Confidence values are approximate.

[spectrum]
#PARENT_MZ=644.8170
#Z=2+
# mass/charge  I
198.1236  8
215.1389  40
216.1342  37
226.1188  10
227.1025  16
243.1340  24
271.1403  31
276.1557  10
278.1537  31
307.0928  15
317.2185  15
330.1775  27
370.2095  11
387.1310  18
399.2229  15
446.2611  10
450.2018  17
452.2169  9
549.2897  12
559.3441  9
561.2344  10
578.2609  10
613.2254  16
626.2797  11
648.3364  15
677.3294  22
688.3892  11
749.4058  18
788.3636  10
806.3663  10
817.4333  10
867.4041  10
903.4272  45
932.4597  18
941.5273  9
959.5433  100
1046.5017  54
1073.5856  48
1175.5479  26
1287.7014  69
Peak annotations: 317.2185 -> y3, 446.2611 -> y4, 559.3441 -> y5, 688.3892 -> y6, 817.4333 -> y7, 932.4597 -> y8, 1046.5017 -> y9, 1175.5479 -> y10, 243.1340 -> b2, 215.1389 -> a2
Best match: IENDEELEAVK (99%)
Elemental formula: C54H89N13O23
Matched intensity: 25%
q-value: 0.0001
Protein: Protein BFR2 (BFR2, Q06631)

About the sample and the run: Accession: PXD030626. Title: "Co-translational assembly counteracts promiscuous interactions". The specimen is from Saccharomyces cerevisiae. Conditions of this sample: material: affinity pull-down eluate. For digestion, trypsin was used. Recorded on Orbitrap Fusion Lumos. Processing: isotope clusters collapsed and converted to charge 1; other peaks left as measured.